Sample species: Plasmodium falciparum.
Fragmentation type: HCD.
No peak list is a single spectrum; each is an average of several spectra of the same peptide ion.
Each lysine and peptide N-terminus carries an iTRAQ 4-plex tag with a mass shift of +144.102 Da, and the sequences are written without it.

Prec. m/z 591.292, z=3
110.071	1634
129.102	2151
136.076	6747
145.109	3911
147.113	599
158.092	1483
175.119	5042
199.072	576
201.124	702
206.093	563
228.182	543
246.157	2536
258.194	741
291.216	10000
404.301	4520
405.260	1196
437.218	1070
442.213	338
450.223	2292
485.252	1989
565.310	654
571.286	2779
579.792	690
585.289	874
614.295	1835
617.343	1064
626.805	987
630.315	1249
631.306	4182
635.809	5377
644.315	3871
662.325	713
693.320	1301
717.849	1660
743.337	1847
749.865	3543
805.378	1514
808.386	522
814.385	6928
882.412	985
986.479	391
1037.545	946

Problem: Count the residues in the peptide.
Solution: Length: 12 residues.

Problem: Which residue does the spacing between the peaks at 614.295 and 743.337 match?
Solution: The distance between the peaks is 129.042, which fits the residue mass of glutamate (E), 129.043.

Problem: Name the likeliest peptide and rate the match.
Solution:
1. ELDEIEREEFYR (99%)

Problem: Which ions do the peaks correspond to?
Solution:
175.12: y_1
485.25: y_3
614.30: y_4
743.34: y_5
450.22: y_6(2+)
571.29: y_8(2+)
635.81: y_9(2+)
693.32: y_10(2+)
749.87: y_11(2+)
631.31: b_4
579.79: b_8(2+)
644.32: b_9(2+)
717.85: b_10(2+)
158.09: y_1-NH3
882.41: y_6-NH3
626.81: y_9-H2O(2+)
246.16: a_1
585.29: parent-H2O(3+)
136.08: imm. Y
145.11: tag ion

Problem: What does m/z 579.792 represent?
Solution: That peak, m/z 579.792, is b_8(2+): the first 8 residues (ELDEIERE), charge 2+.

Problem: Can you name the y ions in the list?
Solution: y1, y3, y4, y5, y6, y8, y9, y10 and y11.

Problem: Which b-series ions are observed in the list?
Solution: b4, b8, b9 and b10.